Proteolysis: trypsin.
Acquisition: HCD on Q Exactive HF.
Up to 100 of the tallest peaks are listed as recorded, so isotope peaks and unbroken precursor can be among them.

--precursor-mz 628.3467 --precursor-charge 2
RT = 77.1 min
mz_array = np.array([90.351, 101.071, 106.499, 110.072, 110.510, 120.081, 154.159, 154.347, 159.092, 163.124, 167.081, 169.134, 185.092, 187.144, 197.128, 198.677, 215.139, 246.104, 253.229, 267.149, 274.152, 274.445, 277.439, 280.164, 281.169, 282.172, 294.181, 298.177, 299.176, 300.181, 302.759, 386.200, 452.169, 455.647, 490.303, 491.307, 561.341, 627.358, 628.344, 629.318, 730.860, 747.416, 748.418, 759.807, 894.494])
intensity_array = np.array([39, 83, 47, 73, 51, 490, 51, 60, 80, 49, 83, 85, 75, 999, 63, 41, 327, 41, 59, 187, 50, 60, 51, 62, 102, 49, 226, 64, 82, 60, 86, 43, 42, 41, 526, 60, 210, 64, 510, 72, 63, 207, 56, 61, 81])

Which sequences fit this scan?
#1 TIFFWAPVFK (confidence 99%)

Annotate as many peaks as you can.
120.08 -> Imm-F | 159.09 -> Imm-W | 187.14 -> a2 | 197.13 -> b2-H2O | 215.14 -> b2 | 294.18 -> y2 | 490.30 -> y4 | 491.31 -> y4 isotope | 561.34 -> y5 | 628.34 -> parent++ | 747.42 -> y6 | 748.42 -> y6 isotope | 894.49 -> y7

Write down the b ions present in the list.
b2.

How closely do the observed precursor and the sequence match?
Taking 628.3473 as the calculated m/z, the error equals -1.0 ppm.

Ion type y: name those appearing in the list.
y2, y4, y5, y6 and y7.

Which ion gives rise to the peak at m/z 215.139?
m/z: 215.139 | Ion: b2 | Description: the first 2 residues (TI), charge 1+